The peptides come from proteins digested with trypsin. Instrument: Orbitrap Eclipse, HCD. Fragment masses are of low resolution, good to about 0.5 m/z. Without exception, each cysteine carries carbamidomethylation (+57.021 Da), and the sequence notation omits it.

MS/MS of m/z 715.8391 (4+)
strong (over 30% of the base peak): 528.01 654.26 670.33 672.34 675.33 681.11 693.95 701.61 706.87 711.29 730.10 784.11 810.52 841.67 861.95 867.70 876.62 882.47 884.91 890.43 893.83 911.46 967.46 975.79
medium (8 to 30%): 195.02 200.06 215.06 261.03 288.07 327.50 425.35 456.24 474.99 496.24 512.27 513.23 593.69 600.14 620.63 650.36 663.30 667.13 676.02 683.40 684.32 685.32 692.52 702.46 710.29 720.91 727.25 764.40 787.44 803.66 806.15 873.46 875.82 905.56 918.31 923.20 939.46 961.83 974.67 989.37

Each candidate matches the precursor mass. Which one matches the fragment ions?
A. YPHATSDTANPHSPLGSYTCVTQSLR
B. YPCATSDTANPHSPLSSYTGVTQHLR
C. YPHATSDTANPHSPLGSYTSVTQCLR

B

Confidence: confident, 99%
Peak assignments:
- 810.52: y7
- 654.26: y5
- 893.83: b17 2+
- 911.46: y8
- 890.43: y16 2+
- 730.10: y13 2+
- 701.61: b13 2+
- 967.46: b9
- 867.70: y24 3+
- 975.79: b18 2+
- 425.35: y3
- 456.24: y8 2+
- 288.07: y2
- 261.03: b2